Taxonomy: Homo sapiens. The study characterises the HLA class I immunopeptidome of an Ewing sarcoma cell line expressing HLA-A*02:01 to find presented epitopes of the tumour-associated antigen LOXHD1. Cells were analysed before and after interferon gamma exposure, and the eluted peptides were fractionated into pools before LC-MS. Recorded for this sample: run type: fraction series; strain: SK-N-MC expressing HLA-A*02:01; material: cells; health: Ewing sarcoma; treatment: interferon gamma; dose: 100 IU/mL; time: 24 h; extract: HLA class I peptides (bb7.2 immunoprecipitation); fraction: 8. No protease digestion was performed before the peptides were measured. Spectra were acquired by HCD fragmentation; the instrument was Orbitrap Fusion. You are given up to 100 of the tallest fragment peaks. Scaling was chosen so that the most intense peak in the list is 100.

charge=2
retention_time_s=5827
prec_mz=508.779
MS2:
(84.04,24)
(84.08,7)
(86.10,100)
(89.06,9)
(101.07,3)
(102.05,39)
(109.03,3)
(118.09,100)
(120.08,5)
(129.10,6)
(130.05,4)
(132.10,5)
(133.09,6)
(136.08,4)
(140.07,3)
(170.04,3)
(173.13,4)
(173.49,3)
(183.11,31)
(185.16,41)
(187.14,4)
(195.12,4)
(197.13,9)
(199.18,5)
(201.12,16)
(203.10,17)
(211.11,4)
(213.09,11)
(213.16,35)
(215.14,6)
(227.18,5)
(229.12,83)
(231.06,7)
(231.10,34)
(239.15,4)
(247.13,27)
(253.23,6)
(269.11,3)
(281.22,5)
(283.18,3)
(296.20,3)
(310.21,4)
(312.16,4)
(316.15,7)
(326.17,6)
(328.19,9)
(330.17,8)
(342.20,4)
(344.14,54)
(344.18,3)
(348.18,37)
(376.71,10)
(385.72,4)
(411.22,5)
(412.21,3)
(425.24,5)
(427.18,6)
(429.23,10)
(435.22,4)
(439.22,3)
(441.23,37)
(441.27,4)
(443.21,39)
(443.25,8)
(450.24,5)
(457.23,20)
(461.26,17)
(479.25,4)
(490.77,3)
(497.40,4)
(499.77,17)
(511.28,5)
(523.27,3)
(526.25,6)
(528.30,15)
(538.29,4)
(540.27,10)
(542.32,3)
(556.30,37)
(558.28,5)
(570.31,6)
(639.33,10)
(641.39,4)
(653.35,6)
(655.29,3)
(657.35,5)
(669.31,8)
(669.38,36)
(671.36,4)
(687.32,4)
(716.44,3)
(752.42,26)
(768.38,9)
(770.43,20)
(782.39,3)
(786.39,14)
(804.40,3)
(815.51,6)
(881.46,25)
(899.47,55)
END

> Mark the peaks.
118.09: y1 +V | 247.13: y2 +E | 348.18: y3 +T | 461.26: y4 +L | 804.40: y7 +DDI | 213.16: b2 +VL | 328.19: b3 +D | 443.21: b4 +D | 556.30: b5 +I | 669.38: b6 +L | 770.43: b7 +T | 899.47: b8 +E | 229.12: y2-H2O | 330.17: y3-H2O | 443.25: y4-H2O | 671.36: y6-H2O | 786.39: y7-H2O | 538.29: b5-H2O | 752.42: b7-H2O | 881.46: b8-H2O | 185.16: a2 | 528.30: a5 | 641.39: a6 | 499.77: prec-H2O++ | 187.14: int(LT-CO) | 197.13: int(LT-H2O) | 199.18: int(IL-CO) | 203.10: int(TE-CO) | 213.09: int(TE-H2O) | 215.14: int(LT) | 227.18: int(IL) | 231.06: int(DD) | 231.10: int(TE) | 326.17: int(LTE-H2O) | 342.20: int(DIL) | 344.14: int(LDD) | 344.18: int(LTE) | 457.23: int(LDDI) | 84.04: E-H2O immonium | 86.10: L/I immonium | 102.05: E immonium

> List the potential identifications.
VLDDILTEV - very high, 99%

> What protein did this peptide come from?
YTH domain-containing protein 1 (YTHDC1, Q96MU7), residues 15 to 23.

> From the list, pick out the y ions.
y1, y2, y3, y4 and y7.